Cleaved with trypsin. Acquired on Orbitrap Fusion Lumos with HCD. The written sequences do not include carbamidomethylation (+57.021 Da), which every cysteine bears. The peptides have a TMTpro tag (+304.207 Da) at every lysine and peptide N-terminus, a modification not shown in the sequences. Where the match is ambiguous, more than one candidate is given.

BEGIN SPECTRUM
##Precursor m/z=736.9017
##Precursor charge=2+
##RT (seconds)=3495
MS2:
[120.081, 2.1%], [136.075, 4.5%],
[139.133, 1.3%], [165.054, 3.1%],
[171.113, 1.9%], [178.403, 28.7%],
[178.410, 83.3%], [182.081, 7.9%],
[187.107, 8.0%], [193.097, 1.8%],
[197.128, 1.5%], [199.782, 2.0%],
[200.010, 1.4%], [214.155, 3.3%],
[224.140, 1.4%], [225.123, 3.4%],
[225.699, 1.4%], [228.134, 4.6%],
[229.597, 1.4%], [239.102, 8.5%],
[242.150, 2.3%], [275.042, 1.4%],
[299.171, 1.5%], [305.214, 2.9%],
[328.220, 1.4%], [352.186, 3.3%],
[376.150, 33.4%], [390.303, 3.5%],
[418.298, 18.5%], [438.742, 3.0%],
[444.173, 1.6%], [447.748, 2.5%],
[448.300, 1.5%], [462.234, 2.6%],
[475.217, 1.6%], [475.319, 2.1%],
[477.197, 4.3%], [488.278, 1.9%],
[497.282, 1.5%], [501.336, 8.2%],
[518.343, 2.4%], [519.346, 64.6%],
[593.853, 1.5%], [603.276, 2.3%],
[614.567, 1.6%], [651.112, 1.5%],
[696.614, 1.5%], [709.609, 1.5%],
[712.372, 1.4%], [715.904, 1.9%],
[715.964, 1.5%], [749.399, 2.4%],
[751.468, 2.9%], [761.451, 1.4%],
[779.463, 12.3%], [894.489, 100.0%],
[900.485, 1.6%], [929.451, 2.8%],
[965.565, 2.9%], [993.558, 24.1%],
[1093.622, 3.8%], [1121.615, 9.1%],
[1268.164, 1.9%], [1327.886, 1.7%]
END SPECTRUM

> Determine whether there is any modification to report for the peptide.
No modifications to list.

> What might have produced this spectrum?
ITPYDVQLGY
Match confidence: 0.99

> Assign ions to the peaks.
{"136.08": "imm. Y", "171.11": "int(LG)", "182.08": "y1", "214.16": "int(QL-CO)", "228.13": "int(VQ)", "239.10": "y2", "242.15": "int(QL)", "299.17": "int(QLG)", "305.21": "tag ion", "352.19": "y3", "376.15": "int(PYD)", "390.30": "a1", "418.30": "b1", "462.23": "y4-H2O", "475.22": "int(PYDV)", "477.20": "int(TPYD)", "501.34": "b2-H2O", "519.35": "b2", "603.28": "int(PYDVQ)", "751.47": "a4", "761.45": "b4-H2O", "779.46": "b4", "894.49": "b5", "965.57": "a6", "993.56": "b6", "1093.62": "a7", "1121.62": "b7"}

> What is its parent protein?
Midasin (MDN1, Q9NU22), residues 2013 to 2022.